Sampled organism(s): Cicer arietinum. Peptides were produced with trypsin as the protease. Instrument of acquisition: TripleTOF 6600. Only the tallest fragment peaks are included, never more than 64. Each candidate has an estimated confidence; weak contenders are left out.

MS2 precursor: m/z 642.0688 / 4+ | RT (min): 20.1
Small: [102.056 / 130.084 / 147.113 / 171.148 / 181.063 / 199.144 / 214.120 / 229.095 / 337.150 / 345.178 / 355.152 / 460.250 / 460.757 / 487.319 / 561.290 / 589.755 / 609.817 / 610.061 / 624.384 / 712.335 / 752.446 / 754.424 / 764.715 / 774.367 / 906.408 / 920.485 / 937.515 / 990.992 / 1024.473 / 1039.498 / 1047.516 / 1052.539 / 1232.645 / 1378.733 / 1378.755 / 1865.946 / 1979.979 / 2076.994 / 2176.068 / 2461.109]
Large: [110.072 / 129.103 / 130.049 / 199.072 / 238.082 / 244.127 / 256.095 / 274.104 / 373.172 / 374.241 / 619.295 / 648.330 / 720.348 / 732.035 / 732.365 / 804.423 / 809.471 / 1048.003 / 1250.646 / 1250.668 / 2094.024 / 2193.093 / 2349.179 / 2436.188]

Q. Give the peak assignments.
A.
102.056: a1+
110.072: immonium H
129.103: y1-H2O+
130.049: b1+
130.084: y1-NH3+
147.113: y1+
171.148: int. VV-CO
199.072: b2-H2O+
199.144: int. VV
214.120: int. VN
229.095: int. NN
256.095: b3-H2O+
274.104: b3+
345.178: a4+
373.172: b4+
374.241: y3+
460.250: y13+++
460.757: y9-NH3++
487.319: y4+
624.384: y5+
752.446: y7+
764.715: y21+++
809.471: y8+
920.485: y9-NH3+
937.515: y9+
1047.516: y19++
1052.539: y10+
1232.645: y12-H2O+
1250.646: y12+
1378.733: y13+
1865.946: y17+
1979.979: y18+
2076.994: y19-NH3+
2094.024: y19+
2176.068: y20-NH3+
2193.093: y20+
2349.179: y22+
2436.188: y23+

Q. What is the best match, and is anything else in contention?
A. (+42.01)-SSGVVNNDEDKKPTDQGGAHINLK
Reliability: 99%

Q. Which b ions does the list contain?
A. b1, b3 and b4.

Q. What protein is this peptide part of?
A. Small ubiquitin-related modifier (LOC101497378, A0A1S2Z2J4), residues 2 to 25.